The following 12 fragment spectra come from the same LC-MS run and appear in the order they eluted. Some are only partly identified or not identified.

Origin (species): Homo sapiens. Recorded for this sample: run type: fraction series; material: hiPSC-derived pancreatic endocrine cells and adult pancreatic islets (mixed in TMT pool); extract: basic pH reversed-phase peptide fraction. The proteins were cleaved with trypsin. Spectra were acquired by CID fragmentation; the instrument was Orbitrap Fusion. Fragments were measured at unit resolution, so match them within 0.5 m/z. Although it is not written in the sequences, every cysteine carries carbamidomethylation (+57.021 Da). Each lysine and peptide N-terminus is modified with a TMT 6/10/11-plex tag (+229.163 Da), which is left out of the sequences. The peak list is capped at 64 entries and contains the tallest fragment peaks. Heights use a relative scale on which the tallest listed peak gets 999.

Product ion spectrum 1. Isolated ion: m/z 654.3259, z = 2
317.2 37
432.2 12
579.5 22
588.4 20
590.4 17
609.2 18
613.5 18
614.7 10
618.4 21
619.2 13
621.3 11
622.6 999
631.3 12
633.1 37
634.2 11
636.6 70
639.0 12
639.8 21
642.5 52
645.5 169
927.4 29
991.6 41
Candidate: LQM[Oxidation]EEDAAR (prob. 0.90)
Molecular formula: C50[13C]4H91N14[15N]O20S
Monoisotopic mass: 1306.6390 Da
Protein's organism: Homo sapiens
Precursor neutral mass: 1306.637 Da
Residues the ladder does not order: L1-M3, E4-D6, A7-R9
Annotation:
317.2,y3
618.4,b3
991.6,b6
645.5,precursor-H2O++

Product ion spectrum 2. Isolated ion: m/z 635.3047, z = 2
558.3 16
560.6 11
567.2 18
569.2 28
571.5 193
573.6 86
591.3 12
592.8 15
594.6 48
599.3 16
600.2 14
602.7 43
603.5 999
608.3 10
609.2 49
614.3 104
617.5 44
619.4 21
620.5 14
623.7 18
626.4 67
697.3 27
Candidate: VEDVM[Oxidation]M[Oxidation]ER (prob. 0.60)
Precursor neutral mass: 1268.595 Da
Annotation:
697.3,y5
573.6,b3
626.4,precursor-H2O++

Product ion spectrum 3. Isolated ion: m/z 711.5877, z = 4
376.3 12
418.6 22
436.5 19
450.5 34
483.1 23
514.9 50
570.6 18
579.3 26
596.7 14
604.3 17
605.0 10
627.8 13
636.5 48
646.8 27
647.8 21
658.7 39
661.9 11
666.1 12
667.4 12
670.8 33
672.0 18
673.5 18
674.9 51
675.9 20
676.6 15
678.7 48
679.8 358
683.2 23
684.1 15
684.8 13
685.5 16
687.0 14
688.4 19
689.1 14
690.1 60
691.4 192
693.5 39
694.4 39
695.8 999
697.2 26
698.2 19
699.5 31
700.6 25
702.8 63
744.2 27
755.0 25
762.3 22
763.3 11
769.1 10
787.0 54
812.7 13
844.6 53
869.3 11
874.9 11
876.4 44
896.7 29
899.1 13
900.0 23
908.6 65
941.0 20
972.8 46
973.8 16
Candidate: QM[Oxidation]QEHEQDSELREQM[Oxidation]SGYK (prob. 0.99)
Molecular formula: C111[13C]8H189N31[15N]2O43S2
Monoisotopic mass: 2842.3268 Da
Protein's organism: Homo sapiens
Precursor neutral mass: 2842.322 Da
Residues the ladder does not order: Q1-E4, H5-E6, E10-K19
Annotation:
787.0,y11++
844.6,y12++
908.6,y13++
762.3,b4
679.8,b9++
763.3,b4 isotope

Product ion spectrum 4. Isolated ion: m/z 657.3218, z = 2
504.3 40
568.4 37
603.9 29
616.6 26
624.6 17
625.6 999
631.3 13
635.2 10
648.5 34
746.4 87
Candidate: GTNEDM[Oxidation]VFR (prob. 0.90)
Molecular formula: C52[13C]4H89N14[15N]O19S
Monoisotopic mass: 1312.6284 Da
Protein's organism: Homo sapiens
Precursor neutral mass: 1312.629 Da
Residues the ladder does not order: G1-E4, M6-R9
Annotation:
568.4,y4
631.3,b4
746.4,b5
648.5,precursor-H2O++

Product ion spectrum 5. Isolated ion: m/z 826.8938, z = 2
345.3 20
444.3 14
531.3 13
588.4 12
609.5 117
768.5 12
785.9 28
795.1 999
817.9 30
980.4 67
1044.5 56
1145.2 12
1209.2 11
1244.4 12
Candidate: DVSGPM[Oxidation]PDSYSPR (prob. 0.90)
Molecular formula: C67[13C]4H110N17[15N]O25S
Monoisotopic mass: 1651.7715 Da
Protein's organism: Homo sapiens
Precursor neutral mass: 1651.773 Da
Residues the ladder does not order: P5-D8, S9-R13
Annotation:
609.5,y5
345.3,b1
444.3,b2
531.3,b3
588.4,b4
1044.5,b8
817.9,precursor-H2O++

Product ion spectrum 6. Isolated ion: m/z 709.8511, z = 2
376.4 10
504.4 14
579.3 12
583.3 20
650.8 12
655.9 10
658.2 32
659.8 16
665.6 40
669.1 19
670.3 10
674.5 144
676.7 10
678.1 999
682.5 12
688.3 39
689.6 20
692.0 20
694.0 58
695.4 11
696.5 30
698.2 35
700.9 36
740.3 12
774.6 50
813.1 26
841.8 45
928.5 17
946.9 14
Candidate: GYETM[Oxidation]VNFGR (prob. 0.60)
Precursor neutral mass: 1417.688 Da
Annotation:
700.9,precursor-H2O++

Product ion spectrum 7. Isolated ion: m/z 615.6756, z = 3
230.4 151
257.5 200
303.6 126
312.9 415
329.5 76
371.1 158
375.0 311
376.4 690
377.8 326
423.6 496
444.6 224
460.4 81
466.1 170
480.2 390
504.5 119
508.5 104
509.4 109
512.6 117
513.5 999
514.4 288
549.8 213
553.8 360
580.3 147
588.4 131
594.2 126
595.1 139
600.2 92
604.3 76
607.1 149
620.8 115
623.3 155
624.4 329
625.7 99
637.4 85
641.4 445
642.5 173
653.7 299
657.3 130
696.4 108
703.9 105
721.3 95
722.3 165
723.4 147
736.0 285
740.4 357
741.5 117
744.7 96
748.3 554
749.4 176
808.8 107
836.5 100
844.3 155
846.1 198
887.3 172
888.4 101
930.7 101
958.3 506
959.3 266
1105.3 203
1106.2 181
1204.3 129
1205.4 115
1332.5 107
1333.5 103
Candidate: TEQCPLFVQHK (prob. 0.99)
Molecular formula: C77[13C]8H135N19[15N]2O22S
Monoisotopic mass: 1844.0020 Da
Protein's organism: Homo sapiens
Precursor neutral mass: 1844.005 Da
Residues the ladder does not order: T1-E2
Annotation:
376.4,y1
513.5,y2
641.4,y3
740.4,y4
887.3,y5
444.6,y5++
549.8,y7++
460.4,b2
588.4,b3
748.3,b4
423.6,b5++
958.3,b6
553.8,b7++
1332.5,b9
623.3,y3-H2O
514.4,y2 isotope
642.5,y3 isotope
741.5,y4 isotope
749.4,b4 isotope
888.4,y5 isotope
959.3,b6 isotope
1333.5,b9 isotope

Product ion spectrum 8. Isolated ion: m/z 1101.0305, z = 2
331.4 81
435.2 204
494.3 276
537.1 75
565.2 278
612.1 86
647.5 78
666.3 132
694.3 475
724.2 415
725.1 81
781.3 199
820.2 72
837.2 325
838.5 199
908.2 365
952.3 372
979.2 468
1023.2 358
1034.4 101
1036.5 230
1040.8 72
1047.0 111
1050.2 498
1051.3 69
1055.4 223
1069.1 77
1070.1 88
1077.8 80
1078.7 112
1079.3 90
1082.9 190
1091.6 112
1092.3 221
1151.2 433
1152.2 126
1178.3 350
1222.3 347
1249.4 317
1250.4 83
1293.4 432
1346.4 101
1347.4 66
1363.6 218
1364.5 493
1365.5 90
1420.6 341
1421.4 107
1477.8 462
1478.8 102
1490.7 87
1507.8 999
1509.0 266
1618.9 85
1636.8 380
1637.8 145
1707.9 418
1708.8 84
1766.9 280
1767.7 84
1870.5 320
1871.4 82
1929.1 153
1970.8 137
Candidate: TYAESGNAQAAAICEYPR (prob. 0.99)
Molecular formula: C91[13C]4H146N25[15N]O32S
Monoisotopic mass: 2200.0422 Da
Protein's organism: Homo sapiens
Precursor neutral mass: 2200.046 Da
Residues the ladder does not order: C14-E15, Y16-R18
Annotation:
435.2,y3
724.2,y5
837.2,y6
908.2,y7
979.2,y8
1050.2,y9
1178.3,y10
1249.4,y11
1363.6,y12
1420.6,y13
1507.8,y14
1636.8,y15
1707.9,y16
1870.5,y17
494.3,b2
565.2,b3
694.3,b4
781.3,b5
838.5,b6
952.3,b7
1023.2,b8
1151.2,b9
1222.3,b10
1293.4,b11
1364.5,b12
1477.8,b13
537.1,a3
666.3,a4
1346.4,b12-H2O or y12-NH3
1091.6,precursor-H2O++
725.1,y5 isotope
1051.3,y9 isotope
1152.2,b9 isotope
1250.4,y11 isotope
1365.5,b12 isotope
1421.4,y13 isotope
1478.8,b13 isotope
1637.8,y15 isotope
1708.8,y16 isotope
1871.4,y17 isotope

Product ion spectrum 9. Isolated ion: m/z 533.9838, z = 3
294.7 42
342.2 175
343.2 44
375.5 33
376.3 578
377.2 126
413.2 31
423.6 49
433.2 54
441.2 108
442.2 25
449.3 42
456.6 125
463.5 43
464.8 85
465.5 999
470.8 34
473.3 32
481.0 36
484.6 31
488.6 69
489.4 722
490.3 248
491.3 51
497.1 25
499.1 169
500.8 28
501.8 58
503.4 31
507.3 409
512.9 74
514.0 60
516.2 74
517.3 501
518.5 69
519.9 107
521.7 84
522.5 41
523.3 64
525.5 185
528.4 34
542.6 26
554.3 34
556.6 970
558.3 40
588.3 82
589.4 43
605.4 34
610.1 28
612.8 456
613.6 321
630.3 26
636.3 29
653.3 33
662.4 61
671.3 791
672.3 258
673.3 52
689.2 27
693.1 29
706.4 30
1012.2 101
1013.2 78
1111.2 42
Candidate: QEAIPDEVIK (prob. 0.99)
Molecular formula: C66[13C]8H124N14[15N]2O22
Monoisotopic mass: 1598.9285 Da
Protein's organism: Homo sapiens
Precursor neutral mass: 1598.930 Da
Residues the ladder does not order: Q1-A3, P5-E7
Annotation:
376.3,y1
489.4,y2
588.3,y3
465.5,y6++
521.7,y7++
558.3,b3
671.3,b4
1012.2,b7
556.6,b8++
612.8,b9++
653.3,b4-H2O
456.6,y6-H2O++ or y6-NH3++
377.2,y1 isotope
490.3,y2 isotope
672.3,b4 isotope
1013.2,b7 isotope

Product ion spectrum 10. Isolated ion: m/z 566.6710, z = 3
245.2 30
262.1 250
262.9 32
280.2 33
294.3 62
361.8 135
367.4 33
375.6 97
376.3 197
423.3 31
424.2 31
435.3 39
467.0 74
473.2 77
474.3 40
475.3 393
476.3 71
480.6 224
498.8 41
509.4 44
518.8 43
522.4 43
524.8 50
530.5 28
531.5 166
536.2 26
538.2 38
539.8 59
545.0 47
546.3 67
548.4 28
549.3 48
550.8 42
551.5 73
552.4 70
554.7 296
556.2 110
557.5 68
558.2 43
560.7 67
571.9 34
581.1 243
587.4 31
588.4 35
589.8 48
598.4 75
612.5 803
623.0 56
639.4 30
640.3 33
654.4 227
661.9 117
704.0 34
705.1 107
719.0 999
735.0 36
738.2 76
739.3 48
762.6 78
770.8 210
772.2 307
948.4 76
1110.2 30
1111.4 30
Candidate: KYPLTVFESR (prob. 0.99)
Molecular formula: C74[13C]8H130N16[15N]2O20
Monoisotopic mass: 1696.9918 Da
Protein's organism: Homo sapiens
Precursor neutral mass: 1696.991 Da
Residues the ladder does not order: P3-L4, S9-R10
Annotation:
262.1,y2
538.2,y4
738.2,y6
948.4,y8
1111.4,y9
556.2,y9++
587.4,b1
375.6,b2++
480.6,b4++
531.5,b5++
581.1,b6++
654.4,b7++
719.0,b8++

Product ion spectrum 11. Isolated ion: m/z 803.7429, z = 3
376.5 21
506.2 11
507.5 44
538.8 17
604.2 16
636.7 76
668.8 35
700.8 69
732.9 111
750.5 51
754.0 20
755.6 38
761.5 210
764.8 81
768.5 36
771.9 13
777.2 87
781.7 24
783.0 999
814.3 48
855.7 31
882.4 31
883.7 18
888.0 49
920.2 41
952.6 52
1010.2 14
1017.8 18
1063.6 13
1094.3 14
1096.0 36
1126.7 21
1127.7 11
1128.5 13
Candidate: KMEM[Oxidation]EM[Oxidation]EQVFEMK (prob. 0.60) or KM[Oxidation]EMEM[Oxidation]EQVFEMK (prob. 0.25) or KM[Oxidation]EM[Oxidation]EMEQVFEMK (prob. 0.10)
Protein's organism: Homo sapiens
Precursor neutral mass: 2408.207 Da
Annotation, taking the likeliest candidate:
376.5,y1
507.5,y2
764.8,b8++
814.3,b9++
755.6,b8-H2O++

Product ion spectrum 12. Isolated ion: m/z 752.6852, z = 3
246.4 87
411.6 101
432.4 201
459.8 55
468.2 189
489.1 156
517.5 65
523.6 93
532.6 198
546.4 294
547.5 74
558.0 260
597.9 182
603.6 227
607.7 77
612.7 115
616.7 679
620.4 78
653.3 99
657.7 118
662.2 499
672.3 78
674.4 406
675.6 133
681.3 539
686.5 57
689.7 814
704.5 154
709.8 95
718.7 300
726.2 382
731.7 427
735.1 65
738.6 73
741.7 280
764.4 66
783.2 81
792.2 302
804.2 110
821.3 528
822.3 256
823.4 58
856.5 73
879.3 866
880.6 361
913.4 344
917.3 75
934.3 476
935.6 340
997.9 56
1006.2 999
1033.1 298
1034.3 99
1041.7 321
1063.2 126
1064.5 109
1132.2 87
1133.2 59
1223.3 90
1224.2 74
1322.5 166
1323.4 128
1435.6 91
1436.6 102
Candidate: FNESGDPSCVIM[Oxidation]QNWAR (prob. 0.99)
Molecular formula: C93[13C]4H147N26[15N]O31S2
Monoisotopic mass: 2255.0302 Da
Protein's organism: Homo sapiens
Precursor neutral mass: 2255.034 Da
Residues the ladder does not order: F1-E3, S4-G5, P7-S8
Annotation:
432.4,y3
546.4,y4
674.4,y5
821.3,y6
934.3,y7
517.5,y8++
689.7,y11++
620.4,b3
764.4,b5
879.3,b6
1063.2,b8
532.6,b8++
1223.3,b9
612.7,b9++
1322.5,b10
662.2,b10++
1435.6,b11
718.7,b11++
792.2,b12++
913.4,b14++
1006.2,b15++
1041.7,b16++
804.2,y6-NH3
917.3,y7-NH3
246.4,b2++ or y2
547.5,y4 isotope
675.6,y5 isotope
822.3,y6 isotope
1224.2,b9 isotope
1323.4,b10 isotope
1436.6,b11 isotope